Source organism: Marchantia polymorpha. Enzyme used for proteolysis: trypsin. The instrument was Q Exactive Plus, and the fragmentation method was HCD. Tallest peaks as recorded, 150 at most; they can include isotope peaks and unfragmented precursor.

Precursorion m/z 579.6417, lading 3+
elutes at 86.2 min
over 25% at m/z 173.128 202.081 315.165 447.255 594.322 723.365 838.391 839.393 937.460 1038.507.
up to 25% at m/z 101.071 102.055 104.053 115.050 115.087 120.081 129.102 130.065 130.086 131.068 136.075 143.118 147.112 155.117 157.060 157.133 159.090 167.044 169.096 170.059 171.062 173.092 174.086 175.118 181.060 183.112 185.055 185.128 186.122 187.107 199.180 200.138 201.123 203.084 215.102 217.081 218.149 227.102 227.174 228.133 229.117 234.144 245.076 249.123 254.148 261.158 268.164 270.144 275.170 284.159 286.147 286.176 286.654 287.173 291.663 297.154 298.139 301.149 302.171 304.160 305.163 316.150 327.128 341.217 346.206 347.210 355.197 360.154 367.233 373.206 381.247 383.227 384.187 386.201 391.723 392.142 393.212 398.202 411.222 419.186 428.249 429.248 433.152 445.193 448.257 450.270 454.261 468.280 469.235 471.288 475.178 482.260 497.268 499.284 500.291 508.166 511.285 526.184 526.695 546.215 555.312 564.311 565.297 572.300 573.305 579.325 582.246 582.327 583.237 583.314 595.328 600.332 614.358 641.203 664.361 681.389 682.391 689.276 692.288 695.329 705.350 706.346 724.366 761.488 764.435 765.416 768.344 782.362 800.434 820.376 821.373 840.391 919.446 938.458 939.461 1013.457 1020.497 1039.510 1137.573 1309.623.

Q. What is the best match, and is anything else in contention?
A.
  SNILATVTVDEFTAGAK: 99%

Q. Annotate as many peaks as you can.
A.
y8	838.391
b2	202.081
b3	315.165
y8 M+1	839.393
y6	594.322
y7	723.365
y5	447.255
y10	1038.507
y9	937.460
y2-NH3	201.123
y3	275.170
immonium F	120.081
y4	346.206
int DE	245.076
y1	147.112
y1-H2O	129.102
b6-H2O	582.327
b2-NH3	185.055
b4	428.249
y6 M+1	595.328
int DE-CO	217.081
b6	600.332
b5	499.284
y1-NH3	130.086
y10 M+1	1039.510
y7 M+1	724.366
y9 M+1	938.458
int LAT-H2O	268.164
int VD	215.102
b7-H2O	681.389
int TVD	316.150
int AT	173.092
y8-H2O	820.376
int IL	227.174
int IL-CO	199.180
int TVT-H2O	284.159
immonium E	102.055
a3	287.173
a2	174.086
int LAT	286.176
y7-H2O	705.350
y8 M+2	840.391
y2	218.149
b2 M+1	203.084
b5-NH3	482.260
y5 M+1	448.257
b4-NH3	411.222
y2-H2O	200.138
int NI	228.133
int LA	185.128
int ATVT	373.206
int FT	249.123
b3-NH3	298.139
y11	1137.573
int VD-CO	187.107
y10-H2O	1020.497
int LA-CO	157.133
int NIL	341.217
int TAGA	301.149
a5	471.288
y9 2+	469.235
int TVT	302.171
b5 M+1	500.291
y8-H2O M+1	821.373
y4 M+1	347.210
y9-H2O	919.446
b7-H2O M+1	682.391
b3-H2O	297.154
int DEF	392.142
int TVDE	445.193
y9 M+2	939.461

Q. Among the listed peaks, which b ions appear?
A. b2, b3, b4, b5 and b6.

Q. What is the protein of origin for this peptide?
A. Uncharacterized protein (AXG93_461s1220, A0A176VF96), residues 85 to 101; number of other genes with the same peptide: 1.

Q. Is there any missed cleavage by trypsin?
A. None present.